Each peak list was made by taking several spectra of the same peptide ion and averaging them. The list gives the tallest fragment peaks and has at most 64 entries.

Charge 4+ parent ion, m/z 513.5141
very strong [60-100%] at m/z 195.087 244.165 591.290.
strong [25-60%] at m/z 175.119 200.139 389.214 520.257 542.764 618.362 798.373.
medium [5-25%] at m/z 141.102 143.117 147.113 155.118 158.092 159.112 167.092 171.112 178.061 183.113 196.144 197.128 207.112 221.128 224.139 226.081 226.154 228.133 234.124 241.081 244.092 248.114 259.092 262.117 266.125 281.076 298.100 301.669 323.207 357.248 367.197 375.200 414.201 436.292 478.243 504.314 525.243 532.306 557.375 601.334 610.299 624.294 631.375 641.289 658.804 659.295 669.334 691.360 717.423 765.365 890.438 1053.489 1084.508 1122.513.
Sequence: GHAELYRGAEYSVNFLPK
Estimated probability: 0.99
Not ruled out: none
Chemical formula: C94H139N25O27; Calculated mass: 2050.0272 Da; Bonds covered: 12 of 17; Protein: Nitrogen regulatory protein GlnK (glnK, P0AC55); Location: 41-58; Organism: Escherichia coli; Order not fixed by the main ion series: G1-H2, E4-R7, G8-A9
Assignments: y1 at 147.113, y2 at 244.165, y3 at 357.248, y4 at 504.314, y5 at 618.362, y6 at 717.423, b2 at 195.087, b3 at 266.125, b7++ at 414.201, b9++ at 478.243, b10 at 1084.508, b10++ at 542.764, b11++ at 624.294, y2-H2O at 226.154, y5-NH3 at 601.334, b3-H2O at 248.114, b12-H2O++ at 658.804, b12-NH3++ at 659.295, b14-H2O++ at 765.365, a2 at 167.092, int. NFL at 375.200

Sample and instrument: Sample source (organism): Escherichia coli. The peptide ions were fragmented by HCD.